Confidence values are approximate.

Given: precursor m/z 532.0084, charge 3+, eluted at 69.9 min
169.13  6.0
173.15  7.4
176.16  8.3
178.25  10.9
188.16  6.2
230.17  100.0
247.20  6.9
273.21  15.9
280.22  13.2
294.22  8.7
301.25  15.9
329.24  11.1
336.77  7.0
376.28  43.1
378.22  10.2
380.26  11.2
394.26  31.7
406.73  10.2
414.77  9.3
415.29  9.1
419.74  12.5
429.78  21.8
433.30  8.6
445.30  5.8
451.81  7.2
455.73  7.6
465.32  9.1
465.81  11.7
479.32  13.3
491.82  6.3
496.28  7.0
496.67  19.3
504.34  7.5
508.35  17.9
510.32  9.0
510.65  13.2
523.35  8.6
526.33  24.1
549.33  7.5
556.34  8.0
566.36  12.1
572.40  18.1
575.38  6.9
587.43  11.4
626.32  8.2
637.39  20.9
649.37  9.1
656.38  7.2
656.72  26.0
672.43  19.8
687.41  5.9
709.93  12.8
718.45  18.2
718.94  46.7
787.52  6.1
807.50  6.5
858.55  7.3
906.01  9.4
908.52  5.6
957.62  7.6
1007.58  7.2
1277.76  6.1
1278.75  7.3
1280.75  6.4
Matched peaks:
376.28,y1 +K[TMT6plex]
566.36,y2 +W[Trp->Kynurenin]
637.39,y3 +A
807.50,y5 +AV
1007.58,y7 +AE
587.43,b1 +[TMT6plex]-K[TMT6plex]
294.22,b1^2
787.52,b3 +AE
394.26,b3^2
858.55,b4 +A
429.78,b4^2
957.62,b5 +V
479.32,b5^2
549.33,y2-NH3
526.33,precursor-NH3^3
230.17,cleaved tag
Match: [TMT6plex]-K[TMT6plex]AEAVAW[Trp->Kynurenin]K[TMT6plex] (0.90)
Modified residues: a TMT 6/10/11-plex tag on the N-terminus, a TMT 6/10/11-plex tag on K1, oxidation to kynurenine on W7 and a TMT 6/10/11-plex tag on K8
Molecular formula: C65[13C]12H127N14[15N]3O18
Calculated monoisotopic mass: 1592.9859 Da
Error: +11.0 ppm
Share of listed intensity explained: 38%
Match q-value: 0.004
Protein: ATPase (Dhaf_4501, B8FWK4)
Protein's organism: Desulfitobacterium hafniense

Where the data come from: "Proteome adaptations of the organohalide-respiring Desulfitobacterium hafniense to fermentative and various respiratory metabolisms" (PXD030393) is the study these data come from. The sample under study is from Desulfitobacterium hafniense DCB-2. Experimental condition: strain: DCB-2; material: cells; extract: OFF-Gel peptide fraction; fraction: 11. Digestion enzyme: trypsin. How were the spectra acquired? On Orbitrap Fusion Lumos, using HCD.